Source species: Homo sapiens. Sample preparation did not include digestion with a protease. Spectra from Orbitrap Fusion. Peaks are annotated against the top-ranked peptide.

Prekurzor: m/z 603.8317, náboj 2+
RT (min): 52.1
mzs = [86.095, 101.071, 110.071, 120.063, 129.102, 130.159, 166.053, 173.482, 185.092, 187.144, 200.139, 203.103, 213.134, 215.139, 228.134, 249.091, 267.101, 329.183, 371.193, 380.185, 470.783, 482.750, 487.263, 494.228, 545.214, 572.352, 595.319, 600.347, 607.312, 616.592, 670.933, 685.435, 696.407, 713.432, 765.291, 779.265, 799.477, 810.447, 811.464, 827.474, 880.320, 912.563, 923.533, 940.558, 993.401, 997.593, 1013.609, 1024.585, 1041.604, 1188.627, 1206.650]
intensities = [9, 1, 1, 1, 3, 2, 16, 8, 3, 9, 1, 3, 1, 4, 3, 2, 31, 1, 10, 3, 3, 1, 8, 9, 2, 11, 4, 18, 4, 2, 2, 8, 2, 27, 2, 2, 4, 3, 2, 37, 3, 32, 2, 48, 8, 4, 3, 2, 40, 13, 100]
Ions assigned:
166.053  y1
267.101  y2
380.185  y3
494.228  y4
607.312  y5
487.263  b4
600.347  b5
713.432  b6
827.474  b7
940.558  b8
470.783  b8++
1041.604  b9
203.103  y2-CH4SO
249.091  y2-H2O
696.407  b6-NH3
810.447  b7-NH3
923.533  b8-NH3
1024.585  b9-NH3
572.352  a5
685.435  a6
799.477  a7
912.563  a8
1013.609  a9
595.319  p-NH3++
1206.650  p
187.144  int. IT-CO
200.139  int. IN-CO
215.139  int. IT
228.134  int. IN
329.183  int. NIT
86.095  L/I immonium
101.071  Q immonium
Best candidate: RTTQIINITM(ox)
Posterior probability: 99%
Modified residues: oxidation on M10
Theoretical neutral mass: 1205.6438 Da
Backbone bonds with an ion: 6 of 9
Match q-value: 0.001
Measured neutral mass: 1205.649 Da
Residues the ladder does not order: R1-Q4